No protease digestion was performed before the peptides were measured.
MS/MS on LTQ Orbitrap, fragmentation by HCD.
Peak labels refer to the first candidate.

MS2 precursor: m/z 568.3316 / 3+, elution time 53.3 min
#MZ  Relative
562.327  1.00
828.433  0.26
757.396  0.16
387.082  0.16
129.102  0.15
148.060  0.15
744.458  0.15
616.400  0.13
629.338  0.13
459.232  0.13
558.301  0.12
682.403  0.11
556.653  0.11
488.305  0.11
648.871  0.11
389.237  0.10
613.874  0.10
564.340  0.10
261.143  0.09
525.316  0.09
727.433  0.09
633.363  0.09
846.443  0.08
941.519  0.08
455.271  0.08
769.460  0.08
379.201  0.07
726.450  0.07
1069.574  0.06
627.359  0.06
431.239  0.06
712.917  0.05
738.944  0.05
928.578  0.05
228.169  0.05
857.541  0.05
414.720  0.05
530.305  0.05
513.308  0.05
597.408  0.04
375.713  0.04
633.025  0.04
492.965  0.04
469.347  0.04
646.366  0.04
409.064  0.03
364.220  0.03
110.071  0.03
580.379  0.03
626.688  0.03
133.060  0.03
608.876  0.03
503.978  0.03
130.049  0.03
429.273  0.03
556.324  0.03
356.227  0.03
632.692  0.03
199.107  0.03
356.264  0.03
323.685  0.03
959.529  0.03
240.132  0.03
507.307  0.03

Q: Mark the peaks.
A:
| m/z | ion |
|---|---|
| 148.060 | y1 |
| 261.143 | y2 |
| 389.237 | y3 |
| 488.305 | y4 |
| 616.400 | y5 |
| 744.458 | y6 |
| 857.541 | y7 |
| 429.273 | y7^2+ |
| 928.578 | y8 |
| 564.340 | y10^2+ |
| 613.874 | y11^2+ |
| 682.403 | y12^2+ |
| 455.271 | y12^3+ |
| 738.944 | y13^2+ |
| 492.965 | y13^3+ |
| 525.316 | y14^3+ |
| 846.443 | b8 |
| 959.529 | b9 |
| 130.049 | y1-18 |
| 726.450 | y6-18 |
| 727.433 | y6-17 |
| 364.220 | y6-17^2+ |
| 459.232 | b4-18 |
| 558.301 | b5-18 |
| 629.338 | b6-18 |
| 757.396 | b7-18 |
| 379.201 | b7-18^2+ |
| 828.433 | b8-18 |
| 414.720 | b8-18^2+ |
| 941.519 | b9-18 |
| 1069.574 | b10-18 |
| 648.871 | b12-18^2+ |
| 712.917 | b13-18^2+ |
| 769.460 | b14-18^2+ |
| 199.107 | a2 |
| 562.327 | prec-18^3+ |
| 228.169 | int KV |
| 356.227 | int QKV |
| 356.264 | int KVK |
| 469.347 | int KVKI |
| 646.366 | int PLHVAQ |
| 110.071 | immonium H |

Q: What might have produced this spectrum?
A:
  EPLHVAQALQKVKIE [0.99]